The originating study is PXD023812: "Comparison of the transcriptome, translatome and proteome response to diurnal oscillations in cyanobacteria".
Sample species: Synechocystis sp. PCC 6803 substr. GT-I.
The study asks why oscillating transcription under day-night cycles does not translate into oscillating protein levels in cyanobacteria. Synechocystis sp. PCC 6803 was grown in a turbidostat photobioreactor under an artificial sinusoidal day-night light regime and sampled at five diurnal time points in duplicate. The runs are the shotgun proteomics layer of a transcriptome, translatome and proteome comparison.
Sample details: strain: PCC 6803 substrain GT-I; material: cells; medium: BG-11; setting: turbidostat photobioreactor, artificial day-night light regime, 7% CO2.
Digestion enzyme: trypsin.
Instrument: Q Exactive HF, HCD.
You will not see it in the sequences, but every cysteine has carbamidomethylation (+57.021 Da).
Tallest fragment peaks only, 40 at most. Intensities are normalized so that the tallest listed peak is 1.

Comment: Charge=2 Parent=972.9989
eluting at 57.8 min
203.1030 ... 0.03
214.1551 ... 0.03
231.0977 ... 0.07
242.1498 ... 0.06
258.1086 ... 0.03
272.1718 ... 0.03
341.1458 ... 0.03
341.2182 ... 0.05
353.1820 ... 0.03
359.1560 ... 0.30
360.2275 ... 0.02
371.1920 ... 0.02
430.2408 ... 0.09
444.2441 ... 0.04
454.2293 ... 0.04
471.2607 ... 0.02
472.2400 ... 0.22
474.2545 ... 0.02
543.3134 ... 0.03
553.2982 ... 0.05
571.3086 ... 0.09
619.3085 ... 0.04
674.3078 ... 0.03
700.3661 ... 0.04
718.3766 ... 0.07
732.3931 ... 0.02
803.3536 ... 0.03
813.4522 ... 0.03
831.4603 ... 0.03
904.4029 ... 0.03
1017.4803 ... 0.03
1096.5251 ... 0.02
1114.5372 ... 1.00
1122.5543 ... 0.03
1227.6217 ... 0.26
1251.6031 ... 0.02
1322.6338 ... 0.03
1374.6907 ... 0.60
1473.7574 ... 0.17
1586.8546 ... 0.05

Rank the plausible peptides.
TEQLVFLPLTEEDSAPR
Estimated probability: 99%

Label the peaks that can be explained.
203.1030	a2
214.1551	QL-CO internal
231.0977	b2
242.1498	QL internal
258.1086	EQ internal
272.1718	y2
341.1458	b3-H2O
341.2182	QLV internal
353.1820	EQL-H2O internal
359.1560	b3
360.2275	LVF internal
371.1920	EQL internal
430.2408	y4
444.2441	a4
454.2293	b4-H2O
472.2400	b4
543.3134	a5
553.2982	b5-H2O
571.3086	b5
674.3078	y6
700.3661	b6-H2O
718.3766	b6
803.3536	y7
813.4522	b7-H2O
831.4603	b7
904.4029	y8
1017.4803	y9
1096.5251	y10-H2O
1114.5372	y10
1227.6217	y11
1374.6907	y12
1473.7574	y13
1586.8546	y14